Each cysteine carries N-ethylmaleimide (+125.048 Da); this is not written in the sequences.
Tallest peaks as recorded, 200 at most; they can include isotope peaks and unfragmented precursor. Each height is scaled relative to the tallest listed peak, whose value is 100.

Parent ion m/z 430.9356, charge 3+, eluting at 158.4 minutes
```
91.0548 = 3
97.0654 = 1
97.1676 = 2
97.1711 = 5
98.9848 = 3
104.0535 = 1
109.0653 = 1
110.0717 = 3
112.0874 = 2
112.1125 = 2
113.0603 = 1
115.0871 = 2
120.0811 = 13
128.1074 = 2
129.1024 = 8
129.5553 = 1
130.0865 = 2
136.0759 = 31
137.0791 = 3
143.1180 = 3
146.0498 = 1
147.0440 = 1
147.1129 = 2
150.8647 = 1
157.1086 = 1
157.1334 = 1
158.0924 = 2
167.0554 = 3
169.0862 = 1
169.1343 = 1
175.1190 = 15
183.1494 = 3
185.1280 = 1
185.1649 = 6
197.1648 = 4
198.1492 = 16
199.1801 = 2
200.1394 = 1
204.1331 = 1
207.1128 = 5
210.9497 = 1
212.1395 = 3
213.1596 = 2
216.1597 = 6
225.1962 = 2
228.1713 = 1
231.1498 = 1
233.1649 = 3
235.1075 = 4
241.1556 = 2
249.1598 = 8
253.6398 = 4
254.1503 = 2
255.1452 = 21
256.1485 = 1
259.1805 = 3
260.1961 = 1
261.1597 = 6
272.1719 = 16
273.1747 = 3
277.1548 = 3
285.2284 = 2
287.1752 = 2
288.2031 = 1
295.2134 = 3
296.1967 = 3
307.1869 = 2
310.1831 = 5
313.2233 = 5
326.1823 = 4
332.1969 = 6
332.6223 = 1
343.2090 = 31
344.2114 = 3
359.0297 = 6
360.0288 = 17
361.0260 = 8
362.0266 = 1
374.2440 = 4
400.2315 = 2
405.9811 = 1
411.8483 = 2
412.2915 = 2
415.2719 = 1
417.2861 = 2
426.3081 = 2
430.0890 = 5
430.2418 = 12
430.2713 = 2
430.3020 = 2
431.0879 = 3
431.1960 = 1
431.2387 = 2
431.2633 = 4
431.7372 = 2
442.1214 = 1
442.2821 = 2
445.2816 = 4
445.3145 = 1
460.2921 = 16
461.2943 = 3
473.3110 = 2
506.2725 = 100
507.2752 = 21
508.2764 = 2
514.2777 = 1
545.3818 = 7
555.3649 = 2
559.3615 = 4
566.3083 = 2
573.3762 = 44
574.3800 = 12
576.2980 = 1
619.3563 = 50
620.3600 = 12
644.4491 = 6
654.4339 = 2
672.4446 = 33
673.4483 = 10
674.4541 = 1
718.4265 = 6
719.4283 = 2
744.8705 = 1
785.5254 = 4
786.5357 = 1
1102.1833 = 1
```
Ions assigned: 175.1190 (y1); 272.1719 (y2); 343.2090 (y3); 506.2725 (y4); 253.6398 (y4++); 619.3563 (y5); 310.1831 (y5++); 718.4265 (y6); 200.1394 (b2); 313.2233 (b3); 460.2921 (b4); 573.3762 (b5); 672.4446 (b6); 785.5254 (b7); 157.1086 (y1-H2O); 158.0924 (y1-NH3); 255.1452 (y2-NH3); 326.1823 (y3-NH3); 295.2134 (b3-H2O); 296.1967 (b3-NH3); 442.2821 (b4-H2O); 555.3649 (b5-H2O); 654.4339 (b6-H2O); 285.2284 (a3); 545.3818 (a5); 644.4491 (a6); 157.1334 (int AL-CO); 185.1280 (int AL); 185.1649 (int LV-CO); 207.1128 (int YA-CO); 213.1596 (int LV); 233.1649 (int LF-CO); 235.1075 (int YA); 249.1598 (int IY-CO); 261.1597 (int LF); 277.1548 (int IY); 332.1969 (int ALF); 374.2440 (int LFL); 445.2816 (int ALFL); 473.3110 (int LFLV); 112.0874 (imm(R-NH3)); 120.0811 (imm(F)); 136.0759 (imm(Y)); 137.0791 (imm(Y) isotope); 256.1485 (y2-NH3 isotope); 273.1747 (y2 isotope); 344.2114 (y3 isotope); 461.2943 (b4 isotope); 507.2752 (y4 isotope); 508.2764 (y4 2nd isotope); 574.3800 (b5 isotope); 620.3600 (y5 isotope); 673.4483 (b6 isotope); 674.4541 (b6 2nd isotope); 719.4283 (y6 isotope); 786.5357 (b7 isotope)
Candidate: KALFLVIYAPR - 99%
PTMs: none
Formula: C64H103N15O13
Error: -0.8 ppm
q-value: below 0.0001
From protein: Rab3 GTPase-activating protein non-catalytic subunit (Rab3-GAP, Q9VKB9)
Location: 393-403
Neutral mass: 1289.785 Da
Order not shown by the fragments: K1-A2

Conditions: Source organism: Drosophila melanogaster. The sample: strain: S2R+; material: cells; genotype: control knockdown (lacZ dsRNA). Digestion was done with trypsin. Spectra were acquired by HCD fragmentation; the instrument was Q Exactive Plus.